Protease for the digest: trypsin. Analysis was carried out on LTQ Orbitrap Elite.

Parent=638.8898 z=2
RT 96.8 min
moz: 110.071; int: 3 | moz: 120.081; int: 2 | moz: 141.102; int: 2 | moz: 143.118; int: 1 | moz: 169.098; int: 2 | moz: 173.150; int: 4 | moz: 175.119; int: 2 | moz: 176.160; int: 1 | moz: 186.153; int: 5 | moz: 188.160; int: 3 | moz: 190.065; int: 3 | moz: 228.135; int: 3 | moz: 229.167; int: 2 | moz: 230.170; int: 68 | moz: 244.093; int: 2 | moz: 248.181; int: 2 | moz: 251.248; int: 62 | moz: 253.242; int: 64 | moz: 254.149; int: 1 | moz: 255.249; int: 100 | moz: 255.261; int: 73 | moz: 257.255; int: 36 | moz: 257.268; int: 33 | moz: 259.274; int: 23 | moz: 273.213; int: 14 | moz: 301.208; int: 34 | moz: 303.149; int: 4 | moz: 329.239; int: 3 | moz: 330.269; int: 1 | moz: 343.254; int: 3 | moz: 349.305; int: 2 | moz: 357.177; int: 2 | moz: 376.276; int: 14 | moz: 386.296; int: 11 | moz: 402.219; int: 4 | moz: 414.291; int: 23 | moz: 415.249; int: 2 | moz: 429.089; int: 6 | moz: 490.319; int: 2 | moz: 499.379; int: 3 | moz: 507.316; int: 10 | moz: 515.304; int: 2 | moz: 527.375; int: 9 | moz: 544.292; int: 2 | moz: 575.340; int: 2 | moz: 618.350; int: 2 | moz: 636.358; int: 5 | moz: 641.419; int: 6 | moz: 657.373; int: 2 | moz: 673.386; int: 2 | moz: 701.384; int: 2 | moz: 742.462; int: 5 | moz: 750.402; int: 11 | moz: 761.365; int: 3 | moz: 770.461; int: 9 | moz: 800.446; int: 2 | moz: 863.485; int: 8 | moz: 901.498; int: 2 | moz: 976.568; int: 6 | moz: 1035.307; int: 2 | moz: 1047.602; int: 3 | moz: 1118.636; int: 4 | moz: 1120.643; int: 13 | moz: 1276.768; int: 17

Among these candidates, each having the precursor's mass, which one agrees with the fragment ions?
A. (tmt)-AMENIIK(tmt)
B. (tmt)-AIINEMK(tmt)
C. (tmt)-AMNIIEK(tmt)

Answer: B ((tmt)-AIINEMK(tmt)). Per candidate, the matched b and y ions number 4 for A, 12 for B and 4 for C.

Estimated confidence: 0.99
Assignments:
230.17	cleaved tag
301.21	b(1)
414.29	b(2)
1276.77	p
376.28	y(1)
273.21	a(1)
386.30	a(2)
750.40	y(4)
507.32	y(2)
527.38	b(3)
770.46	b(5)
863.49	y(5)
976.57	y(6)
641.42	b(4)
742.46	a(5)
636.36	y(3)
499.38	a(3)
901.50	b(6)
618.35	y(3)-H2O
357.18	INE internal